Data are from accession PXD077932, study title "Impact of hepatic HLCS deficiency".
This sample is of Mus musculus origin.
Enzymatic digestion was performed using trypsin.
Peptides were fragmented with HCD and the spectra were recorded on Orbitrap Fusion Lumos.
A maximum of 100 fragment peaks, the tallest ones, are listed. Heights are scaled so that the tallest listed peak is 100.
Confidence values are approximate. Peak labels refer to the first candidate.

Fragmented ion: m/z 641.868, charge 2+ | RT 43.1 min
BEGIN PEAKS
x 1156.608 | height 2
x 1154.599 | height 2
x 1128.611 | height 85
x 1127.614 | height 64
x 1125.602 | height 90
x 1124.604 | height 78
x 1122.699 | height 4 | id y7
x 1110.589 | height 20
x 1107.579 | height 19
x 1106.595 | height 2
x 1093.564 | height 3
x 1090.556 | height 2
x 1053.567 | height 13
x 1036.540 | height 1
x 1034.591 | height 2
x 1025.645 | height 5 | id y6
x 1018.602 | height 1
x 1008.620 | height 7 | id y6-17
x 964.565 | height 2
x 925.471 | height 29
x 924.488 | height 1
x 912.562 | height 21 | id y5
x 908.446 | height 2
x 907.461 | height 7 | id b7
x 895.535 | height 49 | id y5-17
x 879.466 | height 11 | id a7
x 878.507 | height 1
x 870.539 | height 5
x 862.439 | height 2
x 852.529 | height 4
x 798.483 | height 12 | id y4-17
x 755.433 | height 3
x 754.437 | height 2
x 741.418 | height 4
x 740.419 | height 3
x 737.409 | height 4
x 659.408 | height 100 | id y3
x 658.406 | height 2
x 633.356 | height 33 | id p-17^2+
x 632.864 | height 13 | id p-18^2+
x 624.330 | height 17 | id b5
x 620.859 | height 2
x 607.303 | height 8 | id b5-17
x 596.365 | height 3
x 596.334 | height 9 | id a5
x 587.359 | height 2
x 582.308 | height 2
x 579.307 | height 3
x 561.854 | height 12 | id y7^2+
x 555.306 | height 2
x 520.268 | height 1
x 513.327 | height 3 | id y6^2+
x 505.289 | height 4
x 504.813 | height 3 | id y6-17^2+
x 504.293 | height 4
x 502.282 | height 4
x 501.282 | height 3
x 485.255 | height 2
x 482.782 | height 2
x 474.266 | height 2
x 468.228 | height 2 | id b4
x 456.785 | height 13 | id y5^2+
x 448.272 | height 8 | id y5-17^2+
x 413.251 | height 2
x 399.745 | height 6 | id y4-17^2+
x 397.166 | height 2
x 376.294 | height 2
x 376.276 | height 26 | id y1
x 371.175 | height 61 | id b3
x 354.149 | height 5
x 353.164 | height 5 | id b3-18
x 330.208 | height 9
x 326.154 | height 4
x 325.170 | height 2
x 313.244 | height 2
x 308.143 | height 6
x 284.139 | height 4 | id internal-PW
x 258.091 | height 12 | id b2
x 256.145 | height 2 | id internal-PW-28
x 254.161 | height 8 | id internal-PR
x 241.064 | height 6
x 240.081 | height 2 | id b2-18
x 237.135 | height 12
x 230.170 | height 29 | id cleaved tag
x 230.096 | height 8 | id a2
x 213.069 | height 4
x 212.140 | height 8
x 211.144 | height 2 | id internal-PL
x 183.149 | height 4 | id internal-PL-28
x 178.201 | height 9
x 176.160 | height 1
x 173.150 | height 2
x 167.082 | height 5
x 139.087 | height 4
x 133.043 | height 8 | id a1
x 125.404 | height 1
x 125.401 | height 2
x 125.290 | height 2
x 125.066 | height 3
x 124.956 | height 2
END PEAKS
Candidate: C[+57.0215]PLPRPWK[+229.1629]
Confidence in the match: confident, 98%
PTMs: carbamidomethylation on C1 and a TMT 6/10/11-plex tag on K8
Molecular formula: C57[13C]4H96N15[15N]O12S
Explained intensity: 47%
Protein match: Fructose-bisphosphate aldolase B (Aldob, Q91Y97)
Location: 290-297